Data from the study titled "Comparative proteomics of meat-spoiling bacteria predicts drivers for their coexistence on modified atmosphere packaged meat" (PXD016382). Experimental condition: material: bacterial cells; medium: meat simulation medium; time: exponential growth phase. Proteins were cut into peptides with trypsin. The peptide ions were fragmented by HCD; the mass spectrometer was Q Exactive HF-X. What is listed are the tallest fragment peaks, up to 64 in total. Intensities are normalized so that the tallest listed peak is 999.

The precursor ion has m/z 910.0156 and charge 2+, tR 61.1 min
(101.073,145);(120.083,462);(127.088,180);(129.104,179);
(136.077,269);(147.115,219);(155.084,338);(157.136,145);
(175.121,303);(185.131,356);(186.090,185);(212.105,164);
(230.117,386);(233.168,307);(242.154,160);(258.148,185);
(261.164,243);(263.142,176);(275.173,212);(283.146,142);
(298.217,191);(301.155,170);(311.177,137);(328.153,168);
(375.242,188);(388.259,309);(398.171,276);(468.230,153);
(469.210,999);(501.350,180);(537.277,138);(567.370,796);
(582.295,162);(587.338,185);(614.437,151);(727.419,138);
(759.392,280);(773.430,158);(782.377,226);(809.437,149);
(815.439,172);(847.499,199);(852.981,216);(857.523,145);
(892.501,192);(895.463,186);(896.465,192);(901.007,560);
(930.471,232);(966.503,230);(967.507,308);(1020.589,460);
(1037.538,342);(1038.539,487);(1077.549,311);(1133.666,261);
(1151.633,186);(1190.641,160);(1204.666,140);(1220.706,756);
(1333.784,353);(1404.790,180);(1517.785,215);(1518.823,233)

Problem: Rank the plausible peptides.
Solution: QTANALSLYQDLLLQK (99%)

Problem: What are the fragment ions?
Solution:
147.115 → y1
275.173 → y2
388.259 → y3
501.350 → y4
614.437 → y5
857.523 → y7
1020.589 → y8
1133.666 → y9
1220.706 → y10
1333.784 → y11
230.117 → b2
301.155 → b3
129.104 → y1-H2O
258.148 → y2-NH3
212.105 → b2-H2O
283.146 → b3-H2O
398.171 → b4-NH3
468.230 → b5-H2O
469.210 → b5-NH3
582.295 → b6-NH3
101.073 → a1
901.007 → prec-H2O^2
136.077 → immonium Y
Another precursor seems to contribute: LFEEM[Oxidation]IAAIEYDVTR, 2+, precursor 908.46. Ions: y1 175.121, b2 261.164, y3 375.242, y6 782.377, y7 895.463, y8 966.503, y9 1037.538